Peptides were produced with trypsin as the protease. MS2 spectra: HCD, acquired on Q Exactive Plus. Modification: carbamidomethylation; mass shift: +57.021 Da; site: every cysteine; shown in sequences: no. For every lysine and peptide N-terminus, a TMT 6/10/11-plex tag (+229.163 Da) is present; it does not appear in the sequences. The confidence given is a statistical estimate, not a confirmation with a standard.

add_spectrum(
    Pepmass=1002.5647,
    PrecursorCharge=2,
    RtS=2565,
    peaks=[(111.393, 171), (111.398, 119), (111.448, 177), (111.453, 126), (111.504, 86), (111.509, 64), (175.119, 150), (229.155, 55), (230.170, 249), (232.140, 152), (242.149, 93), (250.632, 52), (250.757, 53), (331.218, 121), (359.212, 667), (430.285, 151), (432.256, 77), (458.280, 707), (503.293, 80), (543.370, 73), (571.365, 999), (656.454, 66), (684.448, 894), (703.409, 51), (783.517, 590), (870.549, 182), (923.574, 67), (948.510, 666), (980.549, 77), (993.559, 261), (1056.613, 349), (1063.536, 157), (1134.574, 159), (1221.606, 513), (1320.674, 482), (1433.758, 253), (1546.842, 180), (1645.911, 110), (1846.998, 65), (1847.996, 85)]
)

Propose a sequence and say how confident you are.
{"EVLIVSADGSTSLATVGR": "confident"}

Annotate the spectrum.
175.119,y1+
230.170,tag ion
232.140,y2+
331.218,a1+
359.212,b1+
430.285,a2+
432.256,y4+
458.280,b2+
503.293,y5+
543.370,a3+
571.365,b3+
656.454,a4+
684.448,b4+
703.409,y7+
783.517,b5+
870.549,b6+
923.574,b7-H2O+
948.510,y10+
993.559,parent-H2O++
1056.613,b8+
1063.536,y11+
1134.574,y12+
1221.606,y13+
1320.674,y14+
1433.758,y15+
1546.842,y16+
1645.911,y17+

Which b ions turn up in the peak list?
b1, b2, b3, b4, b5, b6 and b8.